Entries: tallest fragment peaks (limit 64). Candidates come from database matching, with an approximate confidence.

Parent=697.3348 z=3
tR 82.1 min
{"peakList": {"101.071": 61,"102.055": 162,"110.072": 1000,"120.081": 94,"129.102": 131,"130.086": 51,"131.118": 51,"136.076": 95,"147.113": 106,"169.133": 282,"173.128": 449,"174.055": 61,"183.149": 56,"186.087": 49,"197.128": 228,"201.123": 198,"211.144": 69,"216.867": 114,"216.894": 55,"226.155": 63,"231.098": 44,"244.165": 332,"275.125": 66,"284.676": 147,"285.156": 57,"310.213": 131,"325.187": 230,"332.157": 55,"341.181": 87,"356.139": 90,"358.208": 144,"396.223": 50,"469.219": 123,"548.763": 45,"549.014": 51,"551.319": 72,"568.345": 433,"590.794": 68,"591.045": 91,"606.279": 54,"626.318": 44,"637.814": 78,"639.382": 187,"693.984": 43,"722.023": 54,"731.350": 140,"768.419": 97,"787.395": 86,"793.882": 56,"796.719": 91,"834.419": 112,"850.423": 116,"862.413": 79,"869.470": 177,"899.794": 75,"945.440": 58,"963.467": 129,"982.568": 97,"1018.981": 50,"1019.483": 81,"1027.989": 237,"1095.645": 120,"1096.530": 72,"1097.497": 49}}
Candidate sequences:
  TVVGQITVDMM(+15.99)YGGMRGMK: 25%
  TVVGQITVDM(+15.99)MYGGMRGMK: 20%
  TVVGQITVDMMYGGM(+15.99)RGMK: 10%
  TVVGQITVDMMYGGMRGM(+15.99)K: 5%
These differ only in where the modification sits.
Neutral mass: 2088.983 Da
Explained peaks (top candidate): a2 = 173.13, b2 = 201.12, y1-H2O = 129.10, y1 = 147.11, Y immonium = 136.08, Q immonium = 101.07, y17++ = 945.44, y1-NH3 = 130.09

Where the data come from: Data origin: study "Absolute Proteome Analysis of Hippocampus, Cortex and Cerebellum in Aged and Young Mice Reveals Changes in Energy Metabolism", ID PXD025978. Species of origin: Mus musculus. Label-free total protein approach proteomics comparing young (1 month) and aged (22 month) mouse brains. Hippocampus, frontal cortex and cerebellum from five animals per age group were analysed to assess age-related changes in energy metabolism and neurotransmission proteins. Sample details: strain: C57BL/10J; extract: SDS lysate, MED FASP LysC and trypsin digest. Digestion enzyme: trypsin. Precursors were fragmented using HCD; instrument: Q Exactive HF.